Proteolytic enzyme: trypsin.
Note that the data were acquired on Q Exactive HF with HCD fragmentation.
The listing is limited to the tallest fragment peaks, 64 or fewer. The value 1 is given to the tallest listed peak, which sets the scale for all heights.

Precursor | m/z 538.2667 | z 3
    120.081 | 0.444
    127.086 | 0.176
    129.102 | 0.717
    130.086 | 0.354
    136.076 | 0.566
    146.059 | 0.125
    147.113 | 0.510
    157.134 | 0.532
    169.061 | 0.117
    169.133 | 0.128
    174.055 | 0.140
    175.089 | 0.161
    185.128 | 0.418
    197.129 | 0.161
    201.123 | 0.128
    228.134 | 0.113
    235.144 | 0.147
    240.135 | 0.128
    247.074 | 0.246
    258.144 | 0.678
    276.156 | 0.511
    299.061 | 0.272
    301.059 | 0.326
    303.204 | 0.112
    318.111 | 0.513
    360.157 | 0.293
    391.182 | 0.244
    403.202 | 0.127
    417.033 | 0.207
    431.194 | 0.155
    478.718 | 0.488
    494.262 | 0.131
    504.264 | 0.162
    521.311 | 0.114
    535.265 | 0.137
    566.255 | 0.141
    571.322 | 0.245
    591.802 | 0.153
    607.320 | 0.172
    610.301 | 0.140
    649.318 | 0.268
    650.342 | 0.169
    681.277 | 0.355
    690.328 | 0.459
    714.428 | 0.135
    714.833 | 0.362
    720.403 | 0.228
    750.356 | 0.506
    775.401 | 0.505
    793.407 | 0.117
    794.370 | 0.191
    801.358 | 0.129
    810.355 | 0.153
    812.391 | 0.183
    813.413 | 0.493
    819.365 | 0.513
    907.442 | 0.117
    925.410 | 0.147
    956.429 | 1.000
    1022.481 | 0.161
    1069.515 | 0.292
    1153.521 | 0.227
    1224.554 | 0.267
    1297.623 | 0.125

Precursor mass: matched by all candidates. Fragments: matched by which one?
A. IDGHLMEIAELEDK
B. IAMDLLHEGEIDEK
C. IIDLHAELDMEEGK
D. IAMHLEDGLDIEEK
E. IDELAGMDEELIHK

B

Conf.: 99%
Peak assignments:
956.429 → y_8
129.102 → y_1-H2O
258.144 → y_2-H2O
157.134 → a_2
318.111 → AMD internal
819.365 → y_7
276.156 → y_2
147.113 → y_1
750.356 → y_13(2+)
478.718 → y_8(2+)
690.328 → y_6
185.128 → b_2
714.833 → y_12(2+)
130.086 → y_1-NH3
360.157 → MDL internal
1069.515 → y_9
649.318 → y_11(2+)
247.074 → MD internal
391.182 → y_3
504.264 → y_4
431.194 → b_4
591.802 → y_10(2+)
535.265 → y_9(2+)
801.358 → y_7-H2O
403.202 → a_4
1297.623 → y_11